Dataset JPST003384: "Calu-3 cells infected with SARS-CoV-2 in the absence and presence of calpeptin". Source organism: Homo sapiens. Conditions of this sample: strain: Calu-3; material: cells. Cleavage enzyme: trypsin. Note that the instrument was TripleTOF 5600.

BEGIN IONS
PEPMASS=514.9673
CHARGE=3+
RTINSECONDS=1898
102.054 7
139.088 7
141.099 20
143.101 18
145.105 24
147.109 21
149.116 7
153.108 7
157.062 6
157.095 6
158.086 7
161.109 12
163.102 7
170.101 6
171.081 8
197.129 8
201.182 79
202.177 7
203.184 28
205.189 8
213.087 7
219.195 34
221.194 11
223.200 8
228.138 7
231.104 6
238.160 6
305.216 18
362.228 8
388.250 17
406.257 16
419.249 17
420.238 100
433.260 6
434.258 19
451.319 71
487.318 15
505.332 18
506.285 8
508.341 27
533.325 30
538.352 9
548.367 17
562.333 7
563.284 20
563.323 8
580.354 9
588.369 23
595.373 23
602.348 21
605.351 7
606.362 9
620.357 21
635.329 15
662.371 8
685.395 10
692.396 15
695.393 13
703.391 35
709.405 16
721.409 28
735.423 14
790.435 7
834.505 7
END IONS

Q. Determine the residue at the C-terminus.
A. K, that is, lysine.

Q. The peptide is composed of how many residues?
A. It has 9 residues.

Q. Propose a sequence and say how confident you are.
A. [+304.2054]-DISTLNSGK[+304.2054] 99%

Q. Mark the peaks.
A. 451.319 is y1, 508.341 is y2, 595.373 is y3, 562.333 is y8++, 420.238 is b1, 533.325 is b2, 620.357 is b3, 721.409 is b4, 692.396 is y4-NH3, 602.348 is b3-H2O, 703.391 is b4-H2O, 505.332 is a2, 305.216 is whole tag

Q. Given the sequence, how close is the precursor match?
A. The mass error is -4.8 ppm, as the calculated m/z is 514.9698.

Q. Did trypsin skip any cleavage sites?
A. Missed cleavages: none.

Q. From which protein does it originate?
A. Dolichyl-diphosphooligosaccharide--protein glycosyltransferase subunit 1 (RPN1, P04843), residues 508 to 516.